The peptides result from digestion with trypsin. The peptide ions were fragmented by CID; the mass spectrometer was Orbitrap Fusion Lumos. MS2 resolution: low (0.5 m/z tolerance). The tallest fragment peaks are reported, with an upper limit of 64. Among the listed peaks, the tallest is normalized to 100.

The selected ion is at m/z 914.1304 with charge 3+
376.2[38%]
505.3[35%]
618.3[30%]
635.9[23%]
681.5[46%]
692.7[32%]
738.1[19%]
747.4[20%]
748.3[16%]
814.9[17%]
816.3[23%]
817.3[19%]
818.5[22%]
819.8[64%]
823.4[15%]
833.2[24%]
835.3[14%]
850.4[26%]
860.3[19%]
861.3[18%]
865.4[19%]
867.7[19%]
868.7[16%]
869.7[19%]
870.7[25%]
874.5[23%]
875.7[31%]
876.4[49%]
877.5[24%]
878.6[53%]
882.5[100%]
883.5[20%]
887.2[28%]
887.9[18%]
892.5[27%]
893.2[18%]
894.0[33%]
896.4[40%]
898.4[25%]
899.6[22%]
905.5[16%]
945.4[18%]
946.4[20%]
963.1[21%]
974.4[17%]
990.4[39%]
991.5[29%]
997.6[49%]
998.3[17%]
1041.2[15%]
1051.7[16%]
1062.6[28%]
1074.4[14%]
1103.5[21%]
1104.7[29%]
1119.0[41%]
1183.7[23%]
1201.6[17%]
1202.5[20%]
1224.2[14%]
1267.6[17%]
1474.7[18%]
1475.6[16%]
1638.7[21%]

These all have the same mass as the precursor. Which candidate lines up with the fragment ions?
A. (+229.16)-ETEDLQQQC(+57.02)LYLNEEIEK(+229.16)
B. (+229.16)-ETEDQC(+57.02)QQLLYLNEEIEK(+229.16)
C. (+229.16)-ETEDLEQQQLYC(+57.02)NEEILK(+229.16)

A
Matches among the b and y ions: 12 for A, 8 for B and 8 for C.

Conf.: very strong
Labelled peaks: 819.8 [b11(2+)] | 997.6 [b14(2+)] | 876.4 [y5] | 681.5 [b9(2+)] | 1119.0 [b16(2+)] | 990.4 [y6] | 376.2 [y1] | 505.3 [y2] | 875.7 [b12(2+)] | 618.3 [y3] | 991.5 [y6+i] | 898.4 [y12(2+)] | 877.5 [y5+i] | 1103.5 [y7] | 747.4 [y4] | 1474.7 [b10] | 945.4 [b6] | 1201.6 [b8] | 1475.6 [b10+i]